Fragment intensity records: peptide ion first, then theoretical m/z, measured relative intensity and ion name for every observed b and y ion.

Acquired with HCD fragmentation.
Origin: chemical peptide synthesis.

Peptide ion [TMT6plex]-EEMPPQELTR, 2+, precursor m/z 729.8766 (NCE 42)
175.119 [0.530] <y(1)>
276.167 [0.090] <y(2)>
359.213 [0.410] <b(1)>
389.251 [0.230] <y(3)>
420.732 [0.010] <y(7)++>
488.255 [1.000] <b(2)>
518.293 [0.050] <y(4)>
619.296 [0.980] <b(3)>
646.352 [0.020] <y(5)>
716.349 [0.090] <b(4)>
743.405 [0.100] <y(6)>
840.457 [0.300] <y(7)>
941.460 [0.050] <b(6)>
971.498 [0.130] <y(8)>
1070.503 [0.040] <b(7)>
1100.541 [0.070] <y(9)>

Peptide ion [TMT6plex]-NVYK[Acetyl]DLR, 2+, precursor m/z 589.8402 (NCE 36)
175.119 [0.210] <y(1)>
288.203 [1.000] <y(2)>
344.213 [0.130] <b(1)>
403.230 [0.010] <y(3)>
443.282 [0.110] <b(2)>
606.345 [0.170] <b(3)>
736.399 [0.010] <y(5)>
776.450 [0.030] <b(4)>
835.467 [0.020] <y(6)>
891.477 [0.110] <b(5)>

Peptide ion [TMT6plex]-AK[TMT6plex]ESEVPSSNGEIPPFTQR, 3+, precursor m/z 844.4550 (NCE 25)
175.119 [0.040] <y(1)>
373.203 [0.190] <y(6)++>
394.258 [0.050] <b(3)++>
404.225 [0.020] <y(3)>
502.295 [0.200] <b(5)++>
551.829 [0.650] <b(6)++>
600.355 [0.060] <b(7)++>
643.871 [0.070] <b(8)++>
648.346 [0.040] <y(5)>
687.387 [0.090] <b(9)++>
715.357 [0.300] <y(13)++>
744.409 [0.130] <b(10)++>
745.399 [0.850] <y(6)>
764.891 [0.030] <y(14)++>
772.920 [0.080] <b(11)++>
837.441 [0.490] <b(12)++>
858.483 [0.130] <y(7)>
893.983 [1.000] <b(13)++>
942.509 [0.030] <b(14)++>
987.526 [0.030] <y(8)>
1003.582 [0.060] <b(5)>
1044.547 [0.100] <y(9)>
1064.570 [0.020] <b(16)++>
1102.651 [0.300] <b(6)>
1158.590 [0.050] <y(10)>
1179.123 [0.040] <b(18)++>
1245.622 [0.040] <y(11)>
1332.654 [0.030] <y(12)>
1429.707 [0.220] <y(13)>
1786.959 [0.030] <b(13)>